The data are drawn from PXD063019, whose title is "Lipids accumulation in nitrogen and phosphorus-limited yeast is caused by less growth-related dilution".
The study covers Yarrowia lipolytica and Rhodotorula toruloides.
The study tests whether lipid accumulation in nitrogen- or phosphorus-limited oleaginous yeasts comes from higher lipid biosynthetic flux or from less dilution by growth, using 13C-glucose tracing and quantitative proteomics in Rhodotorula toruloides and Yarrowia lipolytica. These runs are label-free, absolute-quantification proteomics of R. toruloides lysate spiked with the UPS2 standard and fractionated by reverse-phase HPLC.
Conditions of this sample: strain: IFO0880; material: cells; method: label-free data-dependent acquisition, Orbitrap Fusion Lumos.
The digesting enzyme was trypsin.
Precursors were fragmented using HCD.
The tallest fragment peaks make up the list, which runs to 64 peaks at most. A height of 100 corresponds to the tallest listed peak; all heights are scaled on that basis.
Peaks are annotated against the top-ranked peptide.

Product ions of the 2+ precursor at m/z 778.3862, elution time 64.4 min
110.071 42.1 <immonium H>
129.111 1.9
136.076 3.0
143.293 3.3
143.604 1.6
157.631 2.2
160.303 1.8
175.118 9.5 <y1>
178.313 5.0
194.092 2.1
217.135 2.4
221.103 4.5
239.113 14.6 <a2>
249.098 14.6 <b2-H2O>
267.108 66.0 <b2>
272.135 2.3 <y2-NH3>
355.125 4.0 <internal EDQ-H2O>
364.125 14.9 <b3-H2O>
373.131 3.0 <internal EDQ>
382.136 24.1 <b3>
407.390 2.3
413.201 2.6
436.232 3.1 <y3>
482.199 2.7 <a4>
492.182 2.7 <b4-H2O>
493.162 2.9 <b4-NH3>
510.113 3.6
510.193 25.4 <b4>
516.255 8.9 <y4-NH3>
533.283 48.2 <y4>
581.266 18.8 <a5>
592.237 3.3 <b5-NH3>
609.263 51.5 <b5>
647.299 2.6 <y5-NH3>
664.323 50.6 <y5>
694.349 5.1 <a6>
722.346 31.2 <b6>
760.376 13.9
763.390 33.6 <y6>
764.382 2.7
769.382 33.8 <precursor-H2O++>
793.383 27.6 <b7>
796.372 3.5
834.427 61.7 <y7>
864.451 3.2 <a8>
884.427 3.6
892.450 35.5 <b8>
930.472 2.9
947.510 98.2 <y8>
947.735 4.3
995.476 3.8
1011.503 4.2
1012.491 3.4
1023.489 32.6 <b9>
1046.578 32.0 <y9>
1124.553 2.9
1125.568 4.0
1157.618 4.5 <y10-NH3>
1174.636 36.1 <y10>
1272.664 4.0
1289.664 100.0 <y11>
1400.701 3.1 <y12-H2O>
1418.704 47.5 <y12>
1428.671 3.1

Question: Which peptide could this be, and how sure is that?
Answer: HEDQVLAVMPFNR
Match confidence: confident
Other candidates: none in contention

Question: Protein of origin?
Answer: non-specific serine/threonine protein kinase (RHTO0S_02e05160g, A0A061APK5, Rhodotorula toruloides), residues 254 to 266 (not unique: other genes encoding it, 2).

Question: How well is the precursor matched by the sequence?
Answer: With a calculated m/z of 778.3879, the error comes to -2.2 ppm.